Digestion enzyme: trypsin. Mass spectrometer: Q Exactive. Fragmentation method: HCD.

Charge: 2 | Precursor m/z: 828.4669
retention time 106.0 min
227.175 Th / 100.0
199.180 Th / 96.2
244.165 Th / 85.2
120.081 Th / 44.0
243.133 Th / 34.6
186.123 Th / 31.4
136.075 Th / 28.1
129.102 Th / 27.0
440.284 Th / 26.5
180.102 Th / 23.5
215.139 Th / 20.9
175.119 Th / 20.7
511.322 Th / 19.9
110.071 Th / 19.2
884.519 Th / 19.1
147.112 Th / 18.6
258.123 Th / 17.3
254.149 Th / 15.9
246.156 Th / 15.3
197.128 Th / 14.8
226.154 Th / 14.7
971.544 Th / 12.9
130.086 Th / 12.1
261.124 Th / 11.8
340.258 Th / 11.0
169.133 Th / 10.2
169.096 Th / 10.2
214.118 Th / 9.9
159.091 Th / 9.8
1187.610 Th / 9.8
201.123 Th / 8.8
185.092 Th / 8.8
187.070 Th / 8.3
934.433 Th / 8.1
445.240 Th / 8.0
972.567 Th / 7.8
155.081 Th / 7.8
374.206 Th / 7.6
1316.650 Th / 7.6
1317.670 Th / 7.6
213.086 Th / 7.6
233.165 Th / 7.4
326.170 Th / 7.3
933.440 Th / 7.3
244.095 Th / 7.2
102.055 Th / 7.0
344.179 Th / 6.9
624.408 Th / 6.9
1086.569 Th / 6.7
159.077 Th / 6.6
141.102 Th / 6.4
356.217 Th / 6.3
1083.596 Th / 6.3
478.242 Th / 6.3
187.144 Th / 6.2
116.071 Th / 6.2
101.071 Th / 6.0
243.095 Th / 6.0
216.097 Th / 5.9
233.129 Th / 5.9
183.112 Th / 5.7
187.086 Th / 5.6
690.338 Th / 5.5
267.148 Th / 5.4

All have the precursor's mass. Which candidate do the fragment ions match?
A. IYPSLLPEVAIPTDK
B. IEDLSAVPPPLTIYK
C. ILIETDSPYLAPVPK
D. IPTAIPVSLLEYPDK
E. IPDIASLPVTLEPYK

Result: C, ILIETDSPYLAPVPK.

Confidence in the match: very strong
Peak labels: y1 = 147.112 | y2 = 244.165 | y4 = 440.284 | y5 = 511.322 | y6 = 624.408 | y8 = 884.519 | y9 = 971.544 | y10 = 1086.569 | y11 = 1187.610 | y12 = 1316.650 | b2 = 227.175 | b3 = 340.258 | y1-H2O = 129.102 | y1-NH3 = 130.086 | y2-H2O = 226.154 | a2 = 199.180 | AP-CO internal = 141.102 | AP internal = 169.096 | PV-CO internal = 169.133 | SP internal = 185.092 | PV internal = 197.128 | IE-CO internal = 215.139 | PY-CO internal = 233.129 | IE internal = 243.133 | PY internal = 261.124 | IET-H2O internal = 326.170 | IET internal = 344.179 | LIE internal = 356.217 | PYL internal = 374.206 | PYLA internal = 445.240 | immonium E = 102.055 | immonium Y = 136.075